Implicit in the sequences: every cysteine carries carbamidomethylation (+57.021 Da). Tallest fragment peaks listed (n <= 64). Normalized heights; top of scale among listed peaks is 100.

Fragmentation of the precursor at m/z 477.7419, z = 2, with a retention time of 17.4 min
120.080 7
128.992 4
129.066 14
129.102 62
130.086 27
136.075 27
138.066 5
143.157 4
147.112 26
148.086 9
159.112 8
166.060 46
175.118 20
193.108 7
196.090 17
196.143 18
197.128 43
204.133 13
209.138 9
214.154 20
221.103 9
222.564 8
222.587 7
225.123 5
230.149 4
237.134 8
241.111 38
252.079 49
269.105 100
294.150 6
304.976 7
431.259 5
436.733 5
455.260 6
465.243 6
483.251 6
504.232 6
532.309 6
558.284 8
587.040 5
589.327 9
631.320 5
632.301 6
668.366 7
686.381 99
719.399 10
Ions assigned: y(1) +K 147.112, y(2) +G 204.133, y(5) +GGL 431.259, y(6) +T 532.309, y(7) +G 589.327, y(8) +P 686.381, b(2) +MH 269.105, y(1)-18 129.102, y(1)-17 130.086, y(8)-18 668.366, a(2) 241.111, internal PGTGGL 483.251
Candidate: MHPGTGGLGK
ID confidence: confident
Other contenders: none
PTMs: none; Formula: C40H67N13O12S; Error: -6.3 ppm; Order taken from the database: M1-H2, G6-L8

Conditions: Origin (species): Mus musculus. Sample details: material: male germ cells; fraction: fraction 3. Digestion protease: trypsin. Setup: Q Exactive HF, HCD.